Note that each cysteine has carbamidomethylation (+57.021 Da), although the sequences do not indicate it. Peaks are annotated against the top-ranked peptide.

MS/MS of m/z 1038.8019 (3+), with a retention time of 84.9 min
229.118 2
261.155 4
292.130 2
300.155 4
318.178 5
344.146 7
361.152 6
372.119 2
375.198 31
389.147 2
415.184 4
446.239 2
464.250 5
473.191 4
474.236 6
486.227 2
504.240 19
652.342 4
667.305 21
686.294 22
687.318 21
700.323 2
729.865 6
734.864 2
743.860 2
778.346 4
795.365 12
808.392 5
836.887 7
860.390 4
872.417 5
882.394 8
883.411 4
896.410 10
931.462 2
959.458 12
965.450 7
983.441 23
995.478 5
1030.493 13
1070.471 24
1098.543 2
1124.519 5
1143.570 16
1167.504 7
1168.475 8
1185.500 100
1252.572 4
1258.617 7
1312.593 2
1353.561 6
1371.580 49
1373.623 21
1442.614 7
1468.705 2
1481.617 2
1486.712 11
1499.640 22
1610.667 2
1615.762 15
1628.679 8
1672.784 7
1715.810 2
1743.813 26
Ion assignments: 261.155 y2+ +NK, 318.178 y3+ +G, 375.198 y4+ +G, 504.240 y5+ +E, 667.305 y6+ +Y, 795.365 y7+ +Q, 896.410 y8+ +T, 983.441 y9+ +S, 1070.471 y10+ +S, 1185.500 y11+ +N(deam), 1371.580 y12+ +W, 686.294 y12++, 1442.614 y13+ +A, 1499.640 y14+ +G, 1628.679 y15+ +E, 292.130 b3+ +FGS, 860.390 b9+, 959.458 b10+ +V, 1030.493 b11+ +A, 1143.570 b12+ +I, 1258.617 b13+ +D, 1373.623 b14+ +D, 687.318 b14++, 1486.712 b15+ +I, 743.860 b15++, 1615.762 b16+ +E, 808.392 b16++, 1672.784 b17+ +G, 836.887 b17++, 1743.813 b18+ +A, 872.417 b18++, 965.450 b19++ +W, 486.227 y5-H2O+, 1167.504 y11-H2O+, 1168.475 y11-NH3+, 1353.561 y12-H2O+, 1481.617 y14-H2O+, 1610.667 y15-H2O+, 361.152 b4-H2O+, 474.236 b5-H2O+, 1468.705 b15-H2O+, 734.864 b15-H2O++, 931.462 a10+, 1715.810 a18+, 229.118 internal ID, 300.155 internal AID, 344.146 internal IDD, 389.147 internal WN(deam)S, 415.184 internal AIDD
Peptide candidates:
  FGSSISGSHVAIDDIEGAWN(deam)SSTQYEGGNK: high, 99%
Mods: deamidation on N20
Elemental formula: C133H196N36O51
Calculated monoisotopic mass: 3113.3850 Da
Mass error: -0.4 ppm
Cleavages seen: 21 of 29
Protein match: Glutamine synthetase (glnA, P0A9C7)
Position in protein: 141-170
Protein's organism: Escherichia coli
Observed mass: 3113.384 Da
Residues whose order the peaks leave open: F1-S3, S4-H9, N29-K30

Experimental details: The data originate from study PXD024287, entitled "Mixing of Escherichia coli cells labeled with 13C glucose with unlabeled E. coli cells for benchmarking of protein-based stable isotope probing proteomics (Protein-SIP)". The sample derives from Escherichia coli. Sample details: strain: K-12; material: cell pellet; medium: M9 minimal medium with glucose. Proteins were subjected to digestion with trypsin. The instrument was Q Exactive Plus, and the fragmentation method was HCD.